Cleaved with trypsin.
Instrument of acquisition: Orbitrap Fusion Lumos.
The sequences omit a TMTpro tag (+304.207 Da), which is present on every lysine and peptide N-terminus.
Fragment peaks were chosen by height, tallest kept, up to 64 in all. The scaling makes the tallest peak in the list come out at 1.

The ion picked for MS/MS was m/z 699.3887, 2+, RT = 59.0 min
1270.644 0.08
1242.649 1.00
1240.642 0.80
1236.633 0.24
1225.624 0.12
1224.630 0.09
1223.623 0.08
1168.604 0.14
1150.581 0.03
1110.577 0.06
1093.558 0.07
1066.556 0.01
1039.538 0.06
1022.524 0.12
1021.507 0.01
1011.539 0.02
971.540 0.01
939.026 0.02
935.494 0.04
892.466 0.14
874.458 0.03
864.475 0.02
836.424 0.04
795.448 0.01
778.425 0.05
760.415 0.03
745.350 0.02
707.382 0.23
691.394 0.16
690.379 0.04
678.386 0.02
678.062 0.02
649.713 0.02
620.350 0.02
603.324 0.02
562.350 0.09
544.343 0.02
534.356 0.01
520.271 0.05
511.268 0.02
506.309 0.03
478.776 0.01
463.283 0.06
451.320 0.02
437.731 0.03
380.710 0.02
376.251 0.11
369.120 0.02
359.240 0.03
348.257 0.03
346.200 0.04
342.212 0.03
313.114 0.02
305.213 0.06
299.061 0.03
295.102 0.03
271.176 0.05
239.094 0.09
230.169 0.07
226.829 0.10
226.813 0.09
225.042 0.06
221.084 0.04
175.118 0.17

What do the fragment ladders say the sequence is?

Neutral precursor mass: 1396.763 Da, from m/z 699.3887 at charge 2+.

For the y series, read from the C-terminus and start from water plus a proton (19.018):
y1 175.118: +156.100 = R
y3 359.240: +184.122 = possibly A + L/I
y4 506.309: +147.069 = F
y5 620.350: +114.041 = N
y6 707.382: +87.032 = S
y7 836.424: +129.042 = E
y8 935.494: +99.070 = V
y9 1022.524: +87.030 = S
Last y -> MH+ (whole peptide): 375.25 = A with the terminal +304.21

b series, read from the N-terminus, starting from a proton (1.007):
b1 376.251: +375.244 = A with the terminal +304.21
b2 463.283: +87.032 = S
b3 562.350: +99.067 = V
b4 691.394: +129.044 = E
b5 778.425: +87.031 = S
b6 892.466: +114.041 = N
b7 1039.538: +147.072 = F
b8 1110.577: +71.039 = A
(MH+ - H2O) less the final b ion: 269.18 = possibly L/I + R

Between the cleavages of b 1110.577 and y 175.118, by the precursor mass: 113.08 = L/I

Calculated mass 1396.764 Da; matched peptide ASVESNFALR. The steps do not tell L from I, so the letters chosen there are not shown by the ladders.

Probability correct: 99%
Fragment matches: [(175.118, "y1"), (271.176, "y2-NH3"), (305.213, "cleaved tag"), (342.212, "y3-NH3"), (348.257, "a1"), (359.240, "y3"), (376.251, "b1"), (463.283, "b2"), (506.309, "y4"), (534.356, "a3"), (544.343, "b3-H2O"), (562.350, "b3"), (603.324, "y5-NH3"), (620.350, "y5"), (690.379, "p-H2O 2+"), (691.394, "b4"), (707.382, "y6"), (760.415, "b5-H2O"), (778.425, "b5"), (836.424, "y7"), (864.475, "a6"), (874.458, "b6-H2O"), (892.466, "b6"), (935.494, "y8"), (1011.539, "a7"), (1022.524, "y9"), (1039.538, "b7"), (1110.577, "b8")]